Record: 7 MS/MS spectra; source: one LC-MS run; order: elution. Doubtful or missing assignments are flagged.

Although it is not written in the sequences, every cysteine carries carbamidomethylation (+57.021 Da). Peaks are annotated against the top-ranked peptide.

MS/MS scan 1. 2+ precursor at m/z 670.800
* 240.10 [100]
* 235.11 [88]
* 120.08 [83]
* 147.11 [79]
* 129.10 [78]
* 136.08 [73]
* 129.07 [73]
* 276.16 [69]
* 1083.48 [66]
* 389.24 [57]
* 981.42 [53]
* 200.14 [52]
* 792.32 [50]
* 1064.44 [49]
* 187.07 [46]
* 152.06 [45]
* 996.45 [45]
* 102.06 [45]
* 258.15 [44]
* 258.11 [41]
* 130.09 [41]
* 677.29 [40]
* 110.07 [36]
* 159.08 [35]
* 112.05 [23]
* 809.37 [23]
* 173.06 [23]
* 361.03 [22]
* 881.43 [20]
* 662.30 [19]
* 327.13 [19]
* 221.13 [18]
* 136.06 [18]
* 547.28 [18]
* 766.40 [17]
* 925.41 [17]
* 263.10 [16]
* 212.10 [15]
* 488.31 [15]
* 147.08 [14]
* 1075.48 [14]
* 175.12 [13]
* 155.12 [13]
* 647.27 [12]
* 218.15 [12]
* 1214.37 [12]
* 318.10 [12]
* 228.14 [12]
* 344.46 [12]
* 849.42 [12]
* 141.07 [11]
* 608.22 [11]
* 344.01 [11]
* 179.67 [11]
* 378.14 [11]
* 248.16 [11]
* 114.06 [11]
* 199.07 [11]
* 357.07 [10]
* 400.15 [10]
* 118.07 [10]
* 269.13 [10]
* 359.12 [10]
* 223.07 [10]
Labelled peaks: [(147.11, "y1 +K"), (276.16, "y2 +E"), (389.24, "y3 +L"), (488.31, "y4 +V"), (766.40, "y6 +DY"), (881.43, "y7 +D"), (996.45, "y8 +N[Deamidated]"), (1083.48, "y9 +S"), (258.11, "b2 +EQ"), (129.10, "y1-H2O"), (130.09, "y1-NH3"), (258.15, "y2-H2O"), (240.10, "b2-H2O"), (327.13, "b3-H2O"), (102.06, "a1"), (318.10, "internal SN[Deamidated]D"), (136.08, "imm. Y")]
Suggested sequence: EQSN[Deamidated]DDYVLEK (almost certain)

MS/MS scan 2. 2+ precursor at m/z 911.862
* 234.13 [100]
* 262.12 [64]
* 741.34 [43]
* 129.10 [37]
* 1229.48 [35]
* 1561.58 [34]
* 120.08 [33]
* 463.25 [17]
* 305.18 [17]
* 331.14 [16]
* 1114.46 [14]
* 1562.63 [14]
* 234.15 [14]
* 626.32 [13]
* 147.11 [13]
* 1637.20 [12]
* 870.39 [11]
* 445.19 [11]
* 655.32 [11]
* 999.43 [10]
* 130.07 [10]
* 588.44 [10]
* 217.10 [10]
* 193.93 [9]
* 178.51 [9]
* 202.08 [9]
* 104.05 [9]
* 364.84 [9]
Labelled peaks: [(147.11, "y1 +K"), (234.15, "y2 +S"), (305.18, "y3 +A"), (463.25, "y5 +SA"), (626.32, "y6 +Y"), (741.34, "y7 +N[Deamidated]"), (870.39, "y8 +E"), (999.43, "y9 +E"), (1114.46, "y10 +D"), (1229.48, "y11 +D"), (1561.58, "y14 +SNM"), (262.12, "b2 +NF"), (129.10, "y1-H2O"), (331.14, "b3-H2O"), (445.19, "b4-H2O"), (234.13, "a2"), (202.08, "internal SN"), (104.05, "imm. M"), (120.08, "imm. F")]
Suggested sequence: NFSNMDDEEN[Deamidated]YSAASK (almost certain)

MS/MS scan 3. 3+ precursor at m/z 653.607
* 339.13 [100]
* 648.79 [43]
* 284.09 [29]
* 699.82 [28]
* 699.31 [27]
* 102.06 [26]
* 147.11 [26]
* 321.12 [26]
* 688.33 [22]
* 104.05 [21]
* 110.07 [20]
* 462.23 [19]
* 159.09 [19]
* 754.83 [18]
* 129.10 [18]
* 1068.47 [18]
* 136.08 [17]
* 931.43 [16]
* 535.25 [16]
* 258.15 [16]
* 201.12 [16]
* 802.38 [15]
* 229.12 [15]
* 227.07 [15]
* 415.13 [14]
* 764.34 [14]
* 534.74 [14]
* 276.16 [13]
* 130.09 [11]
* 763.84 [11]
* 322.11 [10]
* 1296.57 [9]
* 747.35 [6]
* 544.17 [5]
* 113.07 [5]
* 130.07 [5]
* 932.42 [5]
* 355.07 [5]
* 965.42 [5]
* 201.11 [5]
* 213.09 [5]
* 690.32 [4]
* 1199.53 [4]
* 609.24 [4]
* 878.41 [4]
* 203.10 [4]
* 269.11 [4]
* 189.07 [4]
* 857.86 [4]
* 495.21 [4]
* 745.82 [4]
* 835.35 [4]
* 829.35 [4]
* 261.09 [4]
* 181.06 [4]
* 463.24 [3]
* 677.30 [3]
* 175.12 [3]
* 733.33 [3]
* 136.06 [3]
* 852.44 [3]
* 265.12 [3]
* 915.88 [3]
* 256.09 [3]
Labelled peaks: [(147.11, "y1 +K"), (276.16, "y2 +E"), (462.23, "y3 +W"), (688.33, "y5 +PE"), (802.38, "y6 +N"), (1068.47, "y8 +HE"), (534.74, "y8++"), (1199.53, "y9 +M"), (1296.57, "y10 +P"), (648.79, "y10++"), (699.31, "y11++ +T"), (763.84, "y12++ +E"), (829.35, "y13++ +M"), (857.86, "y14++ +G"), (129.10, "y1-H2O"), (130.09, "y1-NH3"), (258.15, "y2-H2O"), (130.07, "y2-NH3++"), (754.83, "y12-H2O++"), (227.07, "b2-H2O"), (284.09, "b3-H2O"), (415.13, "b4-H2O"), (544.17, "b5-H2O"), (102.06, "a1"), (189.07, "internal GM"), (261.09, "internal ME"), (269.11, "internal MH"), (609.24, "internal PMHEN"), (104.05, "imm. M"), (110.07, "imm. H"), (159.09, "imm. W"), (535.25, "y8++ isotope"), (699.82, "y11++ isotope"), (764.34, "y12++ isotope")]
Suggested sequence: EN[Deamidated]GMETPMHENPEWEK (almost certain)

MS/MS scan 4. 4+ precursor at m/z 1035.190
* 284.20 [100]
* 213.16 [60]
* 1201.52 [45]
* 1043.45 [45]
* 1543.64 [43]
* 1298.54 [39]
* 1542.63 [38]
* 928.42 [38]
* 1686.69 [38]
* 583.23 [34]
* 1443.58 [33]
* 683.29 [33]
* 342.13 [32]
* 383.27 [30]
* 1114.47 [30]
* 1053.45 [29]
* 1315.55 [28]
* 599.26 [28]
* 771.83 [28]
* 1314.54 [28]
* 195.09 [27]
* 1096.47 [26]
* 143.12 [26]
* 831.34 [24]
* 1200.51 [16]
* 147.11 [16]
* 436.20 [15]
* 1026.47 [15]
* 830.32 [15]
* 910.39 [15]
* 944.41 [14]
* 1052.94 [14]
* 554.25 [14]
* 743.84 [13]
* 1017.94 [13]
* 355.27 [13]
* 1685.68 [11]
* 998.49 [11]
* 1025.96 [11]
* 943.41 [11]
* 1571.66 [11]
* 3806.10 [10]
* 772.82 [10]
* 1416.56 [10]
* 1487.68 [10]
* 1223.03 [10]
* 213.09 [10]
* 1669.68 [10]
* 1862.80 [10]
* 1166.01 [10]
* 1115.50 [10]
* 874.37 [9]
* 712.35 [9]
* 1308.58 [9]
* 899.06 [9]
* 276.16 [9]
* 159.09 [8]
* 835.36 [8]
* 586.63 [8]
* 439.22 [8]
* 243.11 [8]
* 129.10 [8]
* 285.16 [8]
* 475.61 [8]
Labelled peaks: [(436.20, "y3 +TCR"), (599.26, "y4 +Y"), (712.35, "y5 +L"), (928.42, "y7 +TD"), (1043.45, "y8 +D"), (1114.47, "y9 +A"), (1201.52, "y10 +S"), (1542.63, "y13 +PDE"), (771.83, "y13++"), (195.09, "b2 +GH"), (583.23, "b5 +DLC"), (874.37, "b15++"), (1052.94, "b19++"), (1096.47, "b20++ +S"), (910.39, "y7-H2O"), (342.13, "internal PDE"), (1053.45, "b19++ isotope"), (1543.64, "y13 isotope")]
Suggested sequence: GHDLCPGEMEHIQDQASQASTTSNPDESADTDLYTCR as its M+1 isotope (more likely than not); GHDLCPGEMEHIQDQASQASTTSN[Deamidated]PDESADTDLYTCR (less likely)

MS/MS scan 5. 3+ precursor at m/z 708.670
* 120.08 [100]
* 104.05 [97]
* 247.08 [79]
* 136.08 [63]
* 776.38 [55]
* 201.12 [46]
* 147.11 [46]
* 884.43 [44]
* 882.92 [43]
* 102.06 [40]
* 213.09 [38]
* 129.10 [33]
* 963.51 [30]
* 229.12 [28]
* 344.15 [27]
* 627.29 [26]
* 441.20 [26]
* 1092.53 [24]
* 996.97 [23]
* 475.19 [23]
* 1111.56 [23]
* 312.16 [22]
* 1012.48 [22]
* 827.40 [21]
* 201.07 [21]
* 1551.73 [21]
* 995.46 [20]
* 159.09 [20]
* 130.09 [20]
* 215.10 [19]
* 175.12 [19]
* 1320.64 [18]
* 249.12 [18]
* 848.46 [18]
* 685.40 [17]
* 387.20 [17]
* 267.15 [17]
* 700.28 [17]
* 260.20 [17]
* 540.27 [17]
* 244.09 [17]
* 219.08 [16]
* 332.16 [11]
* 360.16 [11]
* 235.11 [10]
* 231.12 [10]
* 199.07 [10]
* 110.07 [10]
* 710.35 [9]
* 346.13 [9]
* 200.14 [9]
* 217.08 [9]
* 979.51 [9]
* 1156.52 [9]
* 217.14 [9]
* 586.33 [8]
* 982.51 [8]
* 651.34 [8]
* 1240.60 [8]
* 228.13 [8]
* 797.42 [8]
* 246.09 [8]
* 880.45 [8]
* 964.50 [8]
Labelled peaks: [(147.11, "y1 +K"), (586.33, "y5"), (685.40, "y6 +V"), (848.46, "y7 +Y"), (1092.53, "y9 +ED"), (1320.64, "y11 +DL"), (710.35, "y12++ +V"), (882.92, "y15++ +SEE"), (996.97, "y17++ +N[Deamidated]L"), (247.08, "b2 +MN[Deamidated]"), (360.16, "b3 +L"), (129.10, "y1-H2O"), (130.09, "y1-NH3"), (219.08, "a2"), (332.16, "a3"), (344.15, "internal EVD"), (346.13, "internal SEE"), (102.06, "imm. E"), (104.05, "imm. M"), (136.08, "imm. Y")]
Suggested sequence: MN[Deamidated]LSEEVDLEDYVARPDK (almost certain)

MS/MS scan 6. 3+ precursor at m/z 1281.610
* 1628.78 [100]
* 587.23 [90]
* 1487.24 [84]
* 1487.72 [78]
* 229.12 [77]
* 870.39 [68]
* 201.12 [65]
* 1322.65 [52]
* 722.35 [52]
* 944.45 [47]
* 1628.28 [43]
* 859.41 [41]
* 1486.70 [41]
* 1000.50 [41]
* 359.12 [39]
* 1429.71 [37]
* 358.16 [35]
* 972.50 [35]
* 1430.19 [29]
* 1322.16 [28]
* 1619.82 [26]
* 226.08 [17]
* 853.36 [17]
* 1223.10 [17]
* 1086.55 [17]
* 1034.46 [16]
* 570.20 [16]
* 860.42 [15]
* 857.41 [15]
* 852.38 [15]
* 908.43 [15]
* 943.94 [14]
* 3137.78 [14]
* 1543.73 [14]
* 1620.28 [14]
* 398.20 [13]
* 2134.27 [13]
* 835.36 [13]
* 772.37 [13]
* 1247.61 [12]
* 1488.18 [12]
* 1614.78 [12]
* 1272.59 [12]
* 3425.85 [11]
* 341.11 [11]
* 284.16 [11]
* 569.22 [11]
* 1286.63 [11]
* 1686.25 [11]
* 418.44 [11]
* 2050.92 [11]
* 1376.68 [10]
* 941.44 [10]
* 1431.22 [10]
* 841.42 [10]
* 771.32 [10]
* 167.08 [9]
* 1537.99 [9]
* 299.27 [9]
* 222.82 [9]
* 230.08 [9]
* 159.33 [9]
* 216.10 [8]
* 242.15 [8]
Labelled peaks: [(722.35, "y7"), (859.41, "y8 +H"), (972.50, "y9 +L"), (1543.73, "y14"), (772.37, "y14++"), (1614.78, "y15 +A"), (908.43, "y17++ +SN"), (943.94, "y18++ +A"), (1000.50, "y19++ +I"), (1286.63, "y24++"), (1322.16, "y25++ +A"), (1429.71, "y27++ +SQ"), (1486.70, "y28++ +N"), (1628.28, "y31++ +PSV"), (229.12, "b2 +DL"), (358.16, "b3 +E"), (587.23, "b5 +ND"), (771.32, "b7 +PS"), (870.39, "b8 +V"), (569.22, "b5-H2O"), (570.20, "b5-NH3"), (852.38, "b8-H2O"), (853.36, "b8-NH3"), (201.12, "a2"), (216.10, "internal SQ"), (230.08, "internal ND"), (284.16, "internal PSV"), (341.11, "internal END-H2O"), (359.12, "internal END"), (398.20, "internal PSVN"), (944.45, "y18++ isotope"), (1628.78, "y31++ isotope")]
Suggested sequence: DLENDPSVNSQAQETTIIASNAEEAEILHSACGLSK as its M+1 isotope (about even); DLENDPSVNSQ[Deamidated]AQETTIIASNAEEAEILHSACGLSK (less likely); DLENDPSVNSQAQ[Deamidated]ETTIIASNAEEAEILHSACGLSK (less likely)

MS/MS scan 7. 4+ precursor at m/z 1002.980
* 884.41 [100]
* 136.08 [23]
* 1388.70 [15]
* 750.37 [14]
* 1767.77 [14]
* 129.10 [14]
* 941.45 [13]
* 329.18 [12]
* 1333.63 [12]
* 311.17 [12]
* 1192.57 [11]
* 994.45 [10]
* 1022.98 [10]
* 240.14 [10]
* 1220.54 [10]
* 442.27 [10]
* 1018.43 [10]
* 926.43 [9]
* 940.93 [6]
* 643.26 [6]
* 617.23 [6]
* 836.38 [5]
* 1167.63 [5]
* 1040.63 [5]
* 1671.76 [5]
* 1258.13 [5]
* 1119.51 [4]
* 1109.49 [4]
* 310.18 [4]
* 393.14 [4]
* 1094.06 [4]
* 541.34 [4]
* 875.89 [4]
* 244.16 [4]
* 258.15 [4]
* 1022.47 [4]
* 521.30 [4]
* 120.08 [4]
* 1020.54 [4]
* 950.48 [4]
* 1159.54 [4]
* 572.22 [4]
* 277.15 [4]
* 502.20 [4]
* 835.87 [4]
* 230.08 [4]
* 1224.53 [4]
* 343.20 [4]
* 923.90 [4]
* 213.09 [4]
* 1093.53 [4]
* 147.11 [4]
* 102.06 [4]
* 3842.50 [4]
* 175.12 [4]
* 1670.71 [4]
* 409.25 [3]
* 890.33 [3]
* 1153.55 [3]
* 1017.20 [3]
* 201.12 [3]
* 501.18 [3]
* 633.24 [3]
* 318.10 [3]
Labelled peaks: [(147.11, "y1 +K"), (310.18, "y2 +Y"), (409.25, "y3 +V"), (750.37, "y6 +PED"), (1020.54, "y9 +AAK"), (1670.71, "y14"), (835.87, "y14++"), (1767.77, "y15 +P"), (884.41, "y15++"), (940.93, "y16++ +L"), (1022.47, "y17++ +Y"), (258.15, "b3 +GVT"), (329.18, "b4 +A"), (442.27, "b5 +L"), (541.34, "b6 +V"), (1119.51, "b31+++"), (875.89, "y15-NH3++"), (240.14, "b3-H2O"), (311.17, "b4-H2O"), (129.10, "a2"), (201.12, "internal VT"), (277.15, "internal LY"), (318.10, "internal DDS"), (633.24, "internal PPCYD"), (102.06, "imm. E"), (136.08, "imm. Y"), (836.38, "y14++ isotope")]
Suggested sequence: GVTALVSDAIHN[Deamidated]DLQDDSLYLPPCYDDAAKPEDVYK (about even); GVTALVSDAIHNDLQDDSLYLPPCYDDAAKPEDVYK as its M+1 isotope (less likely); GVTALVSDAIHNDLQ[Deamidated]DDSLYLPPCYDDAAKPEDVYK (less likely)

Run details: The sample analysed here came from Homo sapiens. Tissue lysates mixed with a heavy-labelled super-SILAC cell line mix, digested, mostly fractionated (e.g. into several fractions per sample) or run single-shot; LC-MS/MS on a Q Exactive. Recorded for this sample: strain: HMEC; material: cell line. Cleavage enzyme: trypsin. Peptides were fragmented with HCD.